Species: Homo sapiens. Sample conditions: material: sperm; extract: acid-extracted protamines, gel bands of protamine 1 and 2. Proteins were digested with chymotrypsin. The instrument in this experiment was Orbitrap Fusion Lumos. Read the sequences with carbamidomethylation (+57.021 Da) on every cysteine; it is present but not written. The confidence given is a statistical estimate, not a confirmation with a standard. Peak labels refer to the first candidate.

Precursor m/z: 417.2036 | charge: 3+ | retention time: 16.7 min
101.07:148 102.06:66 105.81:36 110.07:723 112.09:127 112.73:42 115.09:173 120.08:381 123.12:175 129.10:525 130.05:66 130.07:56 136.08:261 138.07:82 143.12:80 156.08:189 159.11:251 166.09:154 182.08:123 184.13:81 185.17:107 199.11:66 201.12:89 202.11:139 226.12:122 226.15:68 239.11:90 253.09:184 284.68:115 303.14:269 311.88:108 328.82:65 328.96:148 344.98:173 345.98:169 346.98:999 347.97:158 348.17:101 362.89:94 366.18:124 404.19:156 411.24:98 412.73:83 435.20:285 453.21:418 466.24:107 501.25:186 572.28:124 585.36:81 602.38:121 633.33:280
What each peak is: y1+ +F 166.09, y2+ +H 303.14, y3+ +T 404.19, y4+ +P 501.25, y5+ +A 572.28, b2+ +HD 253.09, b3+ +I 366.18, b4+ +S 453.21, b3-H2O+ 348.17, b4-H2O+ 435.20, imm(Q) 101.07, imm(H) 110.07, imm(F) 120.08
Best match: HDISPQAPTHF (almost certain)
Mods: none | Precursor mass error: +0.2 ppm | Share of listed intensity explained: 36% | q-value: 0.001 | Protein: Adenosine 5'-monophosphoramidase HINT1 (HINT1, P49773) | Position in protein: 42-52 | Species: Homo sapiens | Residues whose order the peaks leave open: H1-D2, P5-Q6